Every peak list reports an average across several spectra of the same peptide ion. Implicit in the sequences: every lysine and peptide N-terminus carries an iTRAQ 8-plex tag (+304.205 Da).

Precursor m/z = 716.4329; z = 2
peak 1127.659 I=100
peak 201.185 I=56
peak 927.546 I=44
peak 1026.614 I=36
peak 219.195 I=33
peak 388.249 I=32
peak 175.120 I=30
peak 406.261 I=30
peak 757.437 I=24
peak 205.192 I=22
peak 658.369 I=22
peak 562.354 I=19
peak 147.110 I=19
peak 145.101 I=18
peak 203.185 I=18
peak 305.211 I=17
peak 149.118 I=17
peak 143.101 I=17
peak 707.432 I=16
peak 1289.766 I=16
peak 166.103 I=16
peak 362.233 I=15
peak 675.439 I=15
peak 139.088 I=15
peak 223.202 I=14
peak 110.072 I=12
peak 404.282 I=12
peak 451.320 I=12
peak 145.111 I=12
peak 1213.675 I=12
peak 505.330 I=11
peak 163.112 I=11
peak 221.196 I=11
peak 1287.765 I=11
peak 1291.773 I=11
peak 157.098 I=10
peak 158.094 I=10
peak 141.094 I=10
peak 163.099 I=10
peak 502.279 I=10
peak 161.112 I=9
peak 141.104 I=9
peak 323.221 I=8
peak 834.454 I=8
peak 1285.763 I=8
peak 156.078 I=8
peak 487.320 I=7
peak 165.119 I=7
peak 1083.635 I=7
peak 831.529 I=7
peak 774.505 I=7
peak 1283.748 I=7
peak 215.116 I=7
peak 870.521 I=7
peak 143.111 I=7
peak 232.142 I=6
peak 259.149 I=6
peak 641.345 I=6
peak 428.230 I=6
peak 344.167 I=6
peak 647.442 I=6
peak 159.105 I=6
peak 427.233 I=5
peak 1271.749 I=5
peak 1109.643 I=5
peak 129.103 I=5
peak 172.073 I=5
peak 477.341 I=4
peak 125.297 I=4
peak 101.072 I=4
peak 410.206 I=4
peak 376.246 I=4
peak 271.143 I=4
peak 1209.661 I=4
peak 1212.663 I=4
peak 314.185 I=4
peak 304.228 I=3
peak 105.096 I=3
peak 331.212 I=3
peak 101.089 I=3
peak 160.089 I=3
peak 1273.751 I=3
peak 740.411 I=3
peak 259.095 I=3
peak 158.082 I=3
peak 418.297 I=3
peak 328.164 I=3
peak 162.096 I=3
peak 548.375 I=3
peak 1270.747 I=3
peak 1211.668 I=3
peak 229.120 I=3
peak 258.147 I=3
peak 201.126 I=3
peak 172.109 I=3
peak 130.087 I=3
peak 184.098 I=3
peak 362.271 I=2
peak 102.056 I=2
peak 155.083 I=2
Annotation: 158.094 is y1-NH3 | 175.120 is y1 | 215.116 is y2-NH3 | 232.142 is y2 | 271.143 is internal VGN | 305.211 is tag ion | 314.185 is y3-NH3 | 328.164 is internal GVGN | 331.212 is y3 | 406.261 is b1 | 428.230 is y4-NH3 | 477.341 is a2 | 487.320 is b2-H2O | 502.279 is y5 | 505.330 is b2 | 562.354 is b3 | 641.345 is y7-NH3 | 647.442 is a4 | 658.369 is y7 | 675.439 is b4 | 707.432 is p-H2O^2 | 740.411 is y8-NH3 | 757.437 is y8 | 774.505 is b5 | 831.529 is b6 | 870.521 is y9 | 927.546 is y10 | 1026.614 is y11
Proposed peptide: TVGIVGVGNVGR [0.99]
Formula: C55[13C]7H110N19[15N]O18
Share of listed intensity explained: 33%
Residues the ladder does not order: G8-N9

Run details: In terms of species, the sample is from Escherichia coli. The experiment used HCD for fragmentation.